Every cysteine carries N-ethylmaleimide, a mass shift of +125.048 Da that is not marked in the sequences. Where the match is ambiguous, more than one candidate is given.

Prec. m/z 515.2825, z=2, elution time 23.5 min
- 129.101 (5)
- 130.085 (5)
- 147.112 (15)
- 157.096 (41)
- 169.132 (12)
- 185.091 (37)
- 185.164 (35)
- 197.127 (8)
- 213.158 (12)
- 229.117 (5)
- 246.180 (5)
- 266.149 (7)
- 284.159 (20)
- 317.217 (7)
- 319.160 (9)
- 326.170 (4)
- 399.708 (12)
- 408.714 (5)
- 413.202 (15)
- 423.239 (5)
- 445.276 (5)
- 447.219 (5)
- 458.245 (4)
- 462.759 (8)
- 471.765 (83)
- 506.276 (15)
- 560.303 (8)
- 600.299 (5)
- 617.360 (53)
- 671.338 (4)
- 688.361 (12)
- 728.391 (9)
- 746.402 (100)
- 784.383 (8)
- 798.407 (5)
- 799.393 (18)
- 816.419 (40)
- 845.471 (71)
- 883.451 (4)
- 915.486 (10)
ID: SPVETAQAVK, 99%
PTMs: none
Calculated mass: 1028.5502 Da
Error: +0.2 ppm
Explained intensity: 75%
Bonds covered: 8 of 9
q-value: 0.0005
Fragment matches: {"y1-H2O": 129.101, "y1-NH3": 130.085, "y1": 147.112, "a2": 157.096, "internal PV-CO": 169.132, "b2": 185.091, "internal PV": 197.127, "internal VE": 229.117, "y2": 246.180, "b3-H2O": 266.149, "b3": 284.159, "y3": 317.217, "internal PVE": 326.170, "b4": 413.202, "y8 2+": 423.239, "y4": 445.276, "y9-H2O 2+": 462.759, "y9 2+": 471.765, "prec-H2O 2+": 506.276, "y6": 617.360, "y7-H2O": 728.391, "y7": 746.402, "b8": 784.383, "y8": 845.471, "b9": 883.451}
Likely also present: IVQQLQGDK (2+), giving b2 213.158, y3 319.160, y4 447.219, y5 560.303, y6 688.361, y7 816.419, y8 915.486

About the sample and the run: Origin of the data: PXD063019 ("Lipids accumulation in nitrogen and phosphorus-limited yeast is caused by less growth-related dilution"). Organisms in this study: Yarrowia lipolytica and Rhodotorula toruloides. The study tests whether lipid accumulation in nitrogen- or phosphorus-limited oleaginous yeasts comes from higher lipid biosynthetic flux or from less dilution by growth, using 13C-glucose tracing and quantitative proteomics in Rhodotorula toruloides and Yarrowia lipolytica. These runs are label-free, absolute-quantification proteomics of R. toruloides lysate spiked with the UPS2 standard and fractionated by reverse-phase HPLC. The sample: strain: IFO0880; material: cells; method: label-free data-dependent acquisition, Orbitrap Fusion Lumos. Digestion: trypsin. Tandem mass spectra were obtained by HCD.